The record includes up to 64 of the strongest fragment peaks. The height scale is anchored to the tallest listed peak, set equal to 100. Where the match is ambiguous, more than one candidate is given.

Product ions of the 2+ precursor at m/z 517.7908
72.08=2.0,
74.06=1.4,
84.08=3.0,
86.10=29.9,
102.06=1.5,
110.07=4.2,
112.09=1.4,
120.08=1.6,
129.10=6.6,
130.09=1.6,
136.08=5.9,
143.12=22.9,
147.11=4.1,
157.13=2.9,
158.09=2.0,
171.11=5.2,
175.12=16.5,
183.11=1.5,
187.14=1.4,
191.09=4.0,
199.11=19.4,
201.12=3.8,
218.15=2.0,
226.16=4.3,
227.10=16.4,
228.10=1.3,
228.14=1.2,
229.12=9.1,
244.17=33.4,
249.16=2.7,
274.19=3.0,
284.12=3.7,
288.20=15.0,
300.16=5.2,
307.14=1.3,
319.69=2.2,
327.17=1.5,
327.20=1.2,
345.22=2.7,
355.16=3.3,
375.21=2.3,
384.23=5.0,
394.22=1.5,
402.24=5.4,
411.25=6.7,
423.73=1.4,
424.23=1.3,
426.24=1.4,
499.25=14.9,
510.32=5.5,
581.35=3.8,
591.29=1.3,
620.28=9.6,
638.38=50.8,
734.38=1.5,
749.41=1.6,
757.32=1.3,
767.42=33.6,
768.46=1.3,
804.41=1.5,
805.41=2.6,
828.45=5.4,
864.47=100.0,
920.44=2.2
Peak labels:
ion	m/z
y1 +R	175.12
y2 +V	274.19
y3 +H	411.25
y4 +V	510.32
y5 +A	581.35
y6 +G	638.38
y6^2+	319.69
y7 +E	767.42
y8 +P	864.47
b2 +GL	171.11
y1-NH3	158.09
y3-NH3	394.22
y7-H2O	749.41
y7-H2O^2+	375.21
y8-H2O^2+	423.73
y8-NH3^2+	424.23
a2	143.12
PE-CO internal	199.11
PE internal	227.10
GAV internal	228.14
PEG internal	284.12
PEGA internal	355.16
PEGAVH internal	591.29
imm V	72.08
imm L/I	86.10
imm E	102.06
imm H	110.07
imm R-NH3	112.09
Matches:
- GLPEGAVHVR | 0.99
Modifications: none; Formula: C45H75N15O13; Theoretical neutral mass: 1033.5669 Da; Precursor error: +0.2 ppm; Share of listed intensity explained: 67%; Protein match: Kinase inhibitor (SRIMR7_32150, A0ABY3ZAL4); Taxon: Streptomyces rimosus; Order not shown by the fragments: G1-L2

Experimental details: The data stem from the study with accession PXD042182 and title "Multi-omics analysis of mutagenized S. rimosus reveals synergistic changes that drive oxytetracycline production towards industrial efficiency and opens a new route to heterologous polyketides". The sample was taken from Streptomyces rimosus subsp. rimosus. Peptides were produced with trypsin as the protease. Instrument = Q Exactive HF. Where isotope peaks gave a fragment's charge, it was converted to its singly charged m/z.